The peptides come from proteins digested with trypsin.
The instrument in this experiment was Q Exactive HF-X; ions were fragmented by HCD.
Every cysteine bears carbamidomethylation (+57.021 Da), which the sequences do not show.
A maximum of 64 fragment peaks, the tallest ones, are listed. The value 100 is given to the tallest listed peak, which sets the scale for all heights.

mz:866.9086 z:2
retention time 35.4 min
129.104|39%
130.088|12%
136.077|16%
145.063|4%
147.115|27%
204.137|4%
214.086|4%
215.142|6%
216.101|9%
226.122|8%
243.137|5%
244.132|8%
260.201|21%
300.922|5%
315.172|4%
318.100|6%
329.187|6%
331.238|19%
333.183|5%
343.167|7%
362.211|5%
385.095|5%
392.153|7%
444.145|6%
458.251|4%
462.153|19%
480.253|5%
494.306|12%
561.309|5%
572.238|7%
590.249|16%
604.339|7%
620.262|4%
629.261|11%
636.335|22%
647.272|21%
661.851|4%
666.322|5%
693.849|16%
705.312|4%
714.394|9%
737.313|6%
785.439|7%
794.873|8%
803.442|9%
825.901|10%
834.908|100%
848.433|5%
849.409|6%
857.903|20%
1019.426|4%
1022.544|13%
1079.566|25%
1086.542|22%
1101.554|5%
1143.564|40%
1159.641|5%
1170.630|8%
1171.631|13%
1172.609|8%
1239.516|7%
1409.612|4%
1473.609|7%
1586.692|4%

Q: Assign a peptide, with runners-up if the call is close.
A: GSSDDKGPGM(ox)AGYYALK (confidence 99%)

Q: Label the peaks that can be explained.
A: 147.115 y1 | 260.201 y2 | 331.238 y3 | 494.306 y4 | 714.394 y6 | 1086.542 y10 | 1143.564 y11 | 636.335 y12^2 | 693.849 y13^2 | 794.873 y15^2 | 145.063 b2 | 462.153 b5 | 590.249 b6 | 647.272 b7 | 1019.426 b11 | 1239.516 b13 | 620.262 b13^2 | 1473.609 b15 | 737.313 b15^2 | 1586.692 b16 | 129.104 y1-H2O | 130.088 y1-NH3 | 1022.544 y10-CH4SO | 1079.566 y11-CH4SO | 604.339 y12-CH4SO^2 | 661.851 y13-CH4SO^2 | 214.086 b3-H2O | 444.145 b5-H2O | 572.238 b6-H2O | 629.261 b7-H2O | 1409.612 b15-CH4SO | 834.908 parent-CH4SO^2 | 857.903 parent-H2O^2 | 244.132 int(DK) | 318.100 int(SDD) | 136.077 imm. Y

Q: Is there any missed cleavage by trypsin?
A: 1, located after K6.